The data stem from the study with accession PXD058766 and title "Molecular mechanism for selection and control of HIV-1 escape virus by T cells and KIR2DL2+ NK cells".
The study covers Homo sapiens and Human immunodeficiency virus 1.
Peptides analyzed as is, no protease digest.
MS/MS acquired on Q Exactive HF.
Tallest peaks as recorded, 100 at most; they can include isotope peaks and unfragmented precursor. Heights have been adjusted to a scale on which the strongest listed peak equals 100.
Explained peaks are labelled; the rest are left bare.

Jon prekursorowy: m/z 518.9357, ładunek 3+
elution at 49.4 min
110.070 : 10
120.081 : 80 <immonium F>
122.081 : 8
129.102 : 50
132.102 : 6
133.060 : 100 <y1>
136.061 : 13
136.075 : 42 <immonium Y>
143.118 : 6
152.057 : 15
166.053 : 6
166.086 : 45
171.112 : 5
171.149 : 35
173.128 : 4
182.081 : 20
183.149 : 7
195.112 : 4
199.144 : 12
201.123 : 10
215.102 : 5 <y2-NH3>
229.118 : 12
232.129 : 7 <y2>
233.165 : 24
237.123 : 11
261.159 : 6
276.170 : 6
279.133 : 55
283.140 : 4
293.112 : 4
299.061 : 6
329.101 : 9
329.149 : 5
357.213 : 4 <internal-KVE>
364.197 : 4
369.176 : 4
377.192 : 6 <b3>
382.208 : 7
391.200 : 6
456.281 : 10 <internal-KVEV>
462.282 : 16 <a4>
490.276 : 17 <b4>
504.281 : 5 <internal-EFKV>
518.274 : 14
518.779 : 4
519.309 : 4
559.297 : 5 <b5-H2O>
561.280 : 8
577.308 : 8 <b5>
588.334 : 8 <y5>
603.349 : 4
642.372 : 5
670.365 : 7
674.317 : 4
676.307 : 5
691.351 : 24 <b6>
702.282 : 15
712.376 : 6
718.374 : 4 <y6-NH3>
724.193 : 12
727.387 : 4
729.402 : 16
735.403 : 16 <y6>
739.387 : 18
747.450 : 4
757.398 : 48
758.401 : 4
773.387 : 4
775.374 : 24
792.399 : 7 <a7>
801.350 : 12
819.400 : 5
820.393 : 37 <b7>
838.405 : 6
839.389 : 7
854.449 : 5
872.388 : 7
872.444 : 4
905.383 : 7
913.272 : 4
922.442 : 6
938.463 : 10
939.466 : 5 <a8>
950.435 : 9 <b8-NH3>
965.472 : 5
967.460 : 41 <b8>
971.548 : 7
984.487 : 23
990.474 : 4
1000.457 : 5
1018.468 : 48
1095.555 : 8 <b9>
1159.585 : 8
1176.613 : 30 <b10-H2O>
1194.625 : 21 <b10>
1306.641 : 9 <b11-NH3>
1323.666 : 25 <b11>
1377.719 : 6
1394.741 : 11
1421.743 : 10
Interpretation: GRYISNEFKVEVN
Posterior probability: 0.99
Other candidates: none found
Modifications: none
Matched intensity: 40%
Bond coverage: 10 of 12
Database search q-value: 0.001
Protein match: Calsyntenin-1 (CLSTN1, O94985)
Species: Homo sapiens
Order not shown by the fragments: G1-Y3